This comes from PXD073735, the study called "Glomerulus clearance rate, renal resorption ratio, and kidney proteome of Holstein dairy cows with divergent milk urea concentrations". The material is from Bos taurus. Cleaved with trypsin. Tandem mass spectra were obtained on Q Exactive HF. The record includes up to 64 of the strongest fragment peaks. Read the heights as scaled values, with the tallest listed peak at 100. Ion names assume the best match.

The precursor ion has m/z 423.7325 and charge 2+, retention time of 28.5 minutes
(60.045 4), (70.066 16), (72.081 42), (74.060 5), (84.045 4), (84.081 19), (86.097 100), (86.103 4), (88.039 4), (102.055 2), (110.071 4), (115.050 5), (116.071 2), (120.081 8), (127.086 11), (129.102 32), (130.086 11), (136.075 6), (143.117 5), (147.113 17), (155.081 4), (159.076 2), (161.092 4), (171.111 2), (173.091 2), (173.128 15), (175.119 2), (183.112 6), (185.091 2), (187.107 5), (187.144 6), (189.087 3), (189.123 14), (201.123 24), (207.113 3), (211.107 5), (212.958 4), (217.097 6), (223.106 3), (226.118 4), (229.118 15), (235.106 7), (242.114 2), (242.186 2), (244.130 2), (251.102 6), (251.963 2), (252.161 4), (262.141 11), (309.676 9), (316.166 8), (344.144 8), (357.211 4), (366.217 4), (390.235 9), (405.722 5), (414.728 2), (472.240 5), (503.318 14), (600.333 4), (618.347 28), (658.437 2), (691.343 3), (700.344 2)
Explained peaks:
60.045  immonium S
84.081  immonium K-NH3
86.097  immonium L/I
88.039  a1
129.102  y1-H2O
130.086  y1-NH3
147.113  y1
201.123  a2
211.107  b2-H2O
229.118  b2
242.186  internal LK
244.130  y2-H2O
252.161  y4²⁺
262.141  y2
309.676  y5²⁺
344.144  b3
357.211  y6-H2O²⁺
366.217  y6²⁺
390.235  y3
414.728  precursor-H2O²⁺
472.240  internal DLKD
503.318  y4
600.333  y5-H2O
618.347  y5
700.344  b6
Ranked matches:
#1 [+27.9949]-SIDLKDK | 0.70
#2 S[+27.9949]IDLKDK | 0.15